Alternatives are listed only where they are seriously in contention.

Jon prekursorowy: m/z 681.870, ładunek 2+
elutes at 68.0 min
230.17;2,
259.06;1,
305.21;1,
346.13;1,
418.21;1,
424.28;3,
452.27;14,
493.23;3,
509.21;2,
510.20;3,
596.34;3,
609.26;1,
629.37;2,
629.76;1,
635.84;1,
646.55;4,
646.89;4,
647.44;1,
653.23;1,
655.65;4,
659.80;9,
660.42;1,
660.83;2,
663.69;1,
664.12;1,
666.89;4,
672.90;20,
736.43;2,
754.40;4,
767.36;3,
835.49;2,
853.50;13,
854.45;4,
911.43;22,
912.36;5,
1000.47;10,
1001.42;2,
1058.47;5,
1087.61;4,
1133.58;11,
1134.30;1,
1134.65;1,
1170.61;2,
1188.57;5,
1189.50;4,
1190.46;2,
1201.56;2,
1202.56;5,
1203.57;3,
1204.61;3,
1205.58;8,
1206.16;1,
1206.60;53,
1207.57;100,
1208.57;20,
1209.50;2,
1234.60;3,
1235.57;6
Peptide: (+304.21)-FGSGTVFSTR, very high
Calculated mass: 1361.7264 Da | Explained intensity: 31% | Backbone bonds with an ion: 7 of 9 | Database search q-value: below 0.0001 | Protein: MucB/RseB N-terminal domain-containing protein (KY5_4729, A0A291QE18) | Location: 381-390 | Taxon: Streptomyces formicae | Residues the ladder does not order: G2-S3, G4-T5
Peak labels:
510.20,y(4)
767.36,y(7)
911.43,y(9)
452.27,b(1)
596.34,b(3)
754.40,b(5)
853.50,b(6)
1000.47,b(7)
1087.61,b(8)
1188.57,b(9)
493.23,y(4)-NH3
736.43,b(5)-H2O
835.49,b(6)-H2O
1170.61,b(9)-H2O
424.28,a(1)
672.90,parent-H2O 2+
912.36,y(9) 13C
1001.42,b(7) 13C
1189.50,b(9) 13C

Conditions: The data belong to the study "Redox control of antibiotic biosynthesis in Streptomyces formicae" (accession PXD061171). The sample was prepared from Streptomyces formicae. Sample details: material: whole-cell biomass; medium: SFM agar; time: 5 days growth. The proteins were cleaved with trypsin. Recorded with CID fragmentation (instrument: Orbitrap Eclipse). Low-resolution MS/MS; allow 0.5 m/z on fragment masses.